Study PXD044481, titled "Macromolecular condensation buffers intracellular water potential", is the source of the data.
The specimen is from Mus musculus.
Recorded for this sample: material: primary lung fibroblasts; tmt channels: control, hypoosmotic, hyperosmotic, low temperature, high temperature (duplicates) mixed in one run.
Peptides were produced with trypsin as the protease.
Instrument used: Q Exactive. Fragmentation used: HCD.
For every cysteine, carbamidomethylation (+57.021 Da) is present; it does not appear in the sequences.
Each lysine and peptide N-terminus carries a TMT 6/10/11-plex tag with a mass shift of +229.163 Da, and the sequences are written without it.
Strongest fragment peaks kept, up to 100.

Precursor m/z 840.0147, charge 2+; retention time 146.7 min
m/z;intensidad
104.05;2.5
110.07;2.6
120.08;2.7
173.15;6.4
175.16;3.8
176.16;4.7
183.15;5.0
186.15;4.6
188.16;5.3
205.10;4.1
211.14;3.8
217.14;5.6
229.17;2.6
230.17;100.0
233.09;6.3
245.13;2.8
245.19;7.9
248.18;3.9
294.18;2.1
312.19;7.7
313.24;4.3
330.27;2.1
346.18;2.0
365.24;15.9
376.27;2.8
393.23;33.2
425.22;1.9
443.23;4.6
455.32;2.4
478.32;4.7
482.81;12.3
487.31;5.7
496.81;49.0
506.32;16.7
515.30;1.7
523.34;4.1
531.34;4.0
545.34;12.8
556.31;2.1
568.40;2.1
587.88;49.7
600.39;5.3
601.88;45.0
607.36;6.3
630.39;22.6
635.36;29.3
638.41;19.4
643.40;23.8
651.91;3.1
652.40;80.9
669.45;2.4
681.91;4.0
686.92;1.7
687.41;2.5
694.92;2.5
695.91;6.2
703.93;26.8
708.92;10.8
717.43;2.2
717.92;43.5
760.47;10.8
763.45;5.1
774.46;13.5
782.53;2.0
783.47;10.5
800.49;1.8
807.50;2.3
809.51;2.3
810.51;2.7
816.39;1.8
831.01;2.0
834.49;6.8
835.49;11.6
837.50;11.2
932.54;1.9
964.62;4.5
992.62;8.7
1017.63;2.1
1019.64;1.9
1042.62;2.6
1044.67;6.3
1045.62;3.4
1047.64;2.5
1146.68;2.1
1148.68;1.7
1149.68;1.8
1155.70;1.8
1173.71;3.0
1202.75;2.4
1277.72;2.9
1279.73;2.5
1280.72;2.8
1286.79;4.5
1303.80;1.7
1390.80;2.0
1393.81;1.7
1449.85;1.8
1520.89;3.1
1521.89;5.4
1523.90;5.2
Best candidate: YLEKPITMLL, 0.99
Modifications: only the fixed ones
Chemical formula: C74[13C]8H137N13[15N]2O19S
Calculated mass: 1678.0145 Da
Precursor error: +0.2 ppm
Explained intensity: 60%
Bonds covered: 9 of 9
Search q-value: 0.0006
From protein: Dihydrolipoyllysine-residue acetyltransferase component of pyruvate dehydrogenase complex, mitochondrial (Dlat, Q8BMF4)
Position in protein: 633-642
Residues the ladder does not order: none
Assigned peaks: 245.19 [y2] | 687.41 [y6] | 1044.67 [y7] | 1173.71 [y8] | 1286.79 [y9] | 393.23 [b1] | 506.32 [b2] | 635.36 [b3] | 992.62 [b4] | 545.34 [b5++] | 1202.75 [b6] | 601.88 [b6++] | 1303.80 [b7] | 652.40 [b7++] | 717.92 [b8++] | 774.46 [b9++] | 1155.70 [y8-H2O] | 643.40 [b7-H2O++] | 708.92 [b8-H2O++] | 365.24 [a1] | 478.32 [a2] | 607.36 [a3] | 964.62 [a4] | 831.01 [prec-H2O++] | 183.15 [internal PI-CO] | 205.10 [internal TM-CO] | 211.14 [internal PI] | 217.14 [internal ML-CO] | 233.09 [internal TM] | 245.13 [internal ML] | 294.18 [internal PIT-H2O] | 312.19 [internal PIT] | 346.18 [internal ITM] | 443.23 [internal PITM] | 455.32 [internal KP] | 487.31 [internal EK] | 556.31 [internal PITML] | 568.40 [internal KPI] | 600.39 [internal LEK] | 669.45 [internal KPIT] | 104.05 [imm M] | 230.17 [whole tag]